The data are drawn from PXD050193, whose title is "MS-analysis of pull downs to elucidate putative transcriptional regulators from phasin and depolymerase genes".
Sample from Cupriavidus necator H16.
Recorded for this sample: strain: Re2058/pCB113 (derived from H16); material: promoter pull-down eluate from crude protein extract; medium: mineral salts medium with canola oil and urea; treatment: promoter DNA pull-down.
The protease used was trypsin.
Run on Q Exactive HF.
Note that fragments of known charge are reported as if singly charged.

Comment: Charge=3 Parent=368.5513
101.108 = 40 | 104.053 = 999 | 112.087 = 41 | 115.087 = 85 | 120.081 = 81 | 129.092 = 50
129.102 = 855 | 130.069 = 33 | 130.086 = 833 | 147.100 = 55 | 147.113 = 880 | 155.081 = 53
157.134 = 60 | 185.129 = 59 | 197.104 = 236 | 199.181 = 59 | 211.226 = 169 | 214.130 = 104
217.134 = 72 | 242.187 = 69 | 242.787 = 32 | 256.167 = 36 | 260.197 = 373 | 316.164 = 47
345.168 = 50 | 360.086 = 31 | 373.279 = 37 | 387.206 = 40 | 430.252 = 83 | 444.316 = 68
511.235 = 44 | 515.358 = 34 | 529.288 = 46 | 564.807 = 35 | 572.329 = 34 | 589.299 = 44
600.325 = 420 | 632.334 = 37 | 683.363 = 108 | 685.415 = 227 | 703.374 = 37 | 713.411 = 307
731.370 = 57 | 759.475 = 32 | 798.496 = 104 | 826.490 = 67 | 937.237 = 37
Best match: MGRPFAAILK, probability 99%
PTMs: none
Formula: C51H86N14O11S
Precursor error: -0.0 ppm
Explained intensity: 66%
Bonds covered: 6 of 9
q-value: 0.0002
Protein: DNA topoisomerase (topB, Q0K5G1)
Taxon: Cupriavidus necator
Measured neutral mass: 1102.632 Da
Ion assignments:
immonium M 104.053
y1 147.113
y1-18 129.102
y1-17 130.086
y2 260.197
int GR 214.130
immonium F 120.081
y2-18 242.187
y4 444.316
int AI-28 157.134
int AI 185.129
b7 731.370
b3 345.168
int PFA 316.164
b5 589.299
immonium R-17 112.087
immonium K 101.108
y3 373.279
a7 703.374
int AAI 256.167
y5 515.358
y7 759.475